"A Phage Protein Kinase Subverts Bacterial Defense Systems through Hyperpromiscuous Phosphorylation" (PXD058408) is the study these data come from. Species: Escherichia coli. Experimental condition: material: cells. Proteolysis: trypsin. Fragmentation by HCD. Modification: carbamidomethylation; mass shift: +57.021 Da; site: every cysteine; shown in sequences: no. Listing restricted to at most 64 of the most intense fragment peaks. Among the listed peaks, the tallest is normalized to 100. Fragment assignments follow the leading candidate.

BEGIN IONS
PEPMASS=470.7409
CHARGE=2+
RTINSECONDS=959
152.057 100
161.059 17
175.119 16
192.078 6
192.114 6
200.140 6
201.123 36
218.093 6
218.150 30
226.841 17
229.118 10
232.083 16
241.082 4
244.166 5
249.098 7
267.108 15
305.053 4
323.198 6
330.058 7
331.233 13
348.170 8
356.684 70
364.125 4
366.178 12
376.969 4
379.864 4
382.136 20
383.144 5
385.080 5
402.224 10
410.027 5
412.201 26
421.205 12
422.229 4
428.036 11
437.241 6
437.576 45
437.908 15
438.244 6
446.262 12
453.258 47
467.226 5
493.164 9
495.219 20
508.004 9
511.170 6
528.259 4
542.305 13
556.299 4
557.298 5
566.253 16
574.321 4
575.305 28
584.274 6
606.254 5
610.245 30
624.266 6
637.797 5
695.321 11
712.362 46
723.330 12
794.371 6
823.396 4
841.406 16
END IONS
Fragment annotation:
  218.150 y2
  331.233 y3
  446.262 y4
  575.305 y5
  712.362 y6
  356.684 y6++
  841.406 y7
  421.205 y7++
  229.118 b2
  366.178 b3
  495.219 b4
  610.245 b5
  723.330 b6
  794.371 b7
  200.140 y2-H2O
  557.298 y5-H2O
  823.396 y7-H2O
  412.201 y7-H2O++
  348.170 b3-H2O
  201.123 a2
  467.226 a4
  249.098 int(EH-H2O)
  267.108 int(EH)
  364.125 int(HED-H2O)
  382.136 int(HED)
Top candidate: VEHEDIAK (very high)
Theoretical neutral mass: 939.4662 Da
Mass error: +1.2 ppm
Share of listed intensity explained: 49%
Organism: Escherichia coli
Order taken from the database: none